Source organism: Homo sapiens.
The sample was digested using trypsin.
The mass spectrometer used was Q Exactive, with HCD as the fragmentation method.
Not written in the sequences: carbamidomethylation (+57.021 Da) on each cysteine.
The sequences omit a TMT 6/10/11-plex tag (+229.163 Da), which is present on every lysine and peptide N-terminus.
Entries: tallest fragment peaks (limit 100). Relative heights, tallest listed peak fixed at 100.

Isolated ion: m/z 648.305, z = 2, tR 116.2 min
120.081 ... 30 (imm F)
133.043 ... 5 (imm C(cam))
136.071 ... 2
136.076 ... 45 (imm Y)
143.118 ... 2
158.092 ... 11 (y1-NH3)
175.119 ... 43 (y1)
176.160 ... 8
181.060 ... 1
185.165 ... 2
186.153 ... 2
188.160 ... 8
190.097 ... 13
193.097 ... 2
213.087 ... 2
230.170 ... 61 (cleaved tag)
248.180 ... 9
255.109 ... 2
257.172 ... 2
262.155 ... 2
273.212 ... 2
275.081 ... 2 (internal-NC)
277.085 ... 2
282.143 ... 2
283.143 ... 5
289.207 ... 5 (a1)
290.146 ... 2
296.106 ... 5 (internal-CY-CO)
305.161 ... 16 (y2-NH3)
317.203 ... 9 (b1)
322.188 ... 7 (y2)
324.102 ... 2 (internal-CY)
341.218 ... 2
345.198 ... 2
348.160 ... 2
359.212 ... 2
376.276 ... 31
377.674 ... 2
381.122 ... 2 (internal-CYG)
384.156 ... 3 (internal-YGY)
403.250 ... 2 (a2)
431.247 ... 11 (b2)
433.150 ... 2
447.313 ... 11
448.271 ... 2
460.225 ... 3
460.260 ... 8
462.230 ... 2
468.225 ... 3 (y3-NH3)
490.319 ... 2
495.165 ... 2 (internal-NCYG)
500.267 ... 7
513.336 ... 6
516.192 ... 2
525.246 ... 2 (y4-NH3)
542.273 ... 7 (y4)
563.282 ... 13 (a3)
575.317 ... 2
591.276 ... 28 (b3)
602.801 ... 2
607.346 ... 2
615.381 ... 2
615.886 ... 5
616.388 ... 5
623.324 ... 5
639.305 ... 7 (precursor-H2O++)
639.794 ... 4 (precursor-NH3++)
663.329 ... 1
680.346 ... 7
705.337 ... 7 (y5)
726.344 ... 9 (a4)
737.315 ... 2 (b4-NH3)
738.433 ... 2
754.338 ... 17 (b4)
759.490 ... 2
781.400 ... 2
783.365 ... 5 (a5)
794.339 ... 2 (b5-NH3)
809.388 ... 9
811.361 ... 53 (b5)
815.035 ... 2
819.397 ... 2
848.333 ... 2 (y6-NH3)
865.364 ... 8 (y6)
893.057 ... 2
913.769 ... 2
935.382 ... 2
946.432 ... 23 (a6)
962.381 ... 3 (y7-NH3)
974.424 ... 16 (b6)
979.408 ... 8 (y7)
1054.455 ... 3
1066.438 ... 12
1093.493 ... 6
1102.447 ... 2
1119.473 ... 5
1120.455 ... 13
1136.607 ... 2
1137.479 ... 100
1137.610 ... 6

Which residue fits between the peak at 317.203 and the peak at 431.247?
The gap comes to 114.044. The residue that fits is asparagine (N), residue mass 114.043.

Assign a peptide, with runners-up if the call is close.
SNCYGYFR
Conf.: 0.99
Runners-up: -